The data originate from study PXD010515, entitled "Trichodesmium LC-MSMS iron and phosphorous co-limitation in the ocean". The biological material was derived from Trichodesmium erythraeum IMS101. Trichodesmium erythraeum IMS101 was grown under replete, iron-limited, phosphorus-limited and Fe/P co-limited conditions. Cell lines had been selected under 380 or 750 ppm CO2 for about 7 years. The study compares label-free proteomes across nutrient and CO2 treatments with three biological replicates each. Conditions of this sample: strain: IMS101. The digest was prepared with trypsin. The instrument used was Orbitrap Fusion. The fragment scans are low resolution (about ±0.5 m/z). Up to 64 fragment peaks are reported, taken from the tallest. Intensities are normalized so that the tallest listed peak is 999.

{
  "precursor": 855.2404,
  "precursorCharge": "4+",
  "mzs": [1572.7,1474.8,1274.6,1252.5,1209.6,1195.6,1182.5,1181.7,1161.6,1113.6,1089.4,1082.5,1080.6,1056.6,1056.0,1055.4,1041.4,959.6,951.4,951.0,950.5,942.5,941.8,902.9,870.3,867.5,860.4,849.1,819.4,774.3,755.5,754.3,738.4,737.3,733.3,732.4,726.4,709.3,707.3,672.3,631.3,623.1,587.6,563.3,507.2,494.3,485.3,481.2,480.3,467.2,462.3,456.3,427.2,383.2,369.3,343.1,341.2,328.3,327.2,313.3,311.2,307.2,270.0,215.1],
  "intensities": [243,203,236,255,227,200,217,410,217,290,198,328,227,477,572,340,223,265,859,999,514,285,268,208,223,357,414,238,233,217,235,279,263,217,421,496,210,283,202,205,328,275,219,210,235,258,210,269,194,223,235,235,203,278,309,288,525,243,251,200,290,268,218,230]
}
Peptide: LGNSLIGVIINDVPLPAQETVTTLVKPFLEAR (confidence 90%)
Error: +1.2 ppm
Intensity explained: 30%
Backbone bonds with an ion: 12 of 31
Organism: Trichodesmium erythraeum
Identified fragments: {"b5-H2O": 467.2, "y8 2+": 480.3, "b5": 485.3, "y10 2+": 587.6, "a8": 726.4, "y6": 732.4, "b8-NH3 or y20 3+": 737.3, "b8": 754.3, "y7": 860.4, "b9": 867.5, "y8-NH3": 942.5, "y17 2+": 951.0, "y8": 959.6, "y19 2+": 1056.0, "b12": 1209.6, "y11": 1274.6, "y13": 1474.8}